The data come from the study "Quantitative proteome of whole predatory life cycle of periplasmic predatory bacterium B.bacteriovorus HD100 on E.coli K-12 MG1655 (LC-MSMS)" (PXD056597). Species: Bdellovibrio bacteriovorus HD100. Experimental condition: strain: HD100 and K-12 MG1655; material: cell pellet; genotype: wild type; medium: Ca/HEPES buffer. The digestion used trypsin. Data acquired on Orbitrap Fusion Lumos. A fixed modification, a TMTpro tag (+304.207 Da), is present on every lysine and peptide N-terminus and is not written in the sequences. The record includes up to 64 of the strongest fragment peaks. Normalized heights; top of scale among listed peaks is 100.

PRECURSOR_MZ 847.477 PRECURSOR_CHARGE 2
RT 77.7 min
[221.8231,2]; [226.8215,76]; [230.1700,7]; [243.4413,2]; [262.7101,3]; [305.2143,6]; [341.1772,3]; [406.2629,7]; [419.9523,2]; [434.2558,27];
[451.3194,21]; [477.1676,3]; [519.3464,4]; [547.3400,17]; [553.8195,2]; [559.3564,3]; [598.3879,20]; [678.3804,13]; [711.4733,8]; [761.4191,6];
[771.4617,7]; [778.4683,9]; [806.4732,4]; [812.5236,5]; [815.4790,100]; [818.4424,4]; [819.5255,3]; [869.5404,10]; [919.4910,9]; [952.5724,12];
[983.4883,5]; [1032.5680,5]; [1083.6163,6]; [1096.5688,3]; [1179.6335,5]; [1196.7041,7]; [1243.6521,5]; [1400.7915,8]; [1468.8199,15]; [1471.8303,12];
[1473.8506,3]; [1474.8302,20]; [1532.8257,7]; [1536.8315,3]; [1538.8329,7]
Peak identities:
cleaved tag 305.2143
a1 406.2629
b1 434.2558
y1 451.3194
a2 519.3464
b2 547.3400
y2 598.3879
b3 678.3804
y3 711.4733
b4-CH4SO 761.4191
y4 812.5236
prec-CH4SO 2+ 815.4790
b5-CH4SO 818.4424
y5 869.5404
b6-CH4SO 919.4910
y6-CH4SO 952.5724
b6 983.4883
b7-CH4SO 1032.5680
y7-CH4SO 1083.6163
b7 1096.5688
b8-CH4SO 1179.6335
y8-CH4SO 1196.7041
Candidate: ELMM[+15.9949]GTIFK (confidence 0.75); or ELMM[+15.9949]GTLFK (confidence 0.25)
These differ only by I and L, which have the same mass.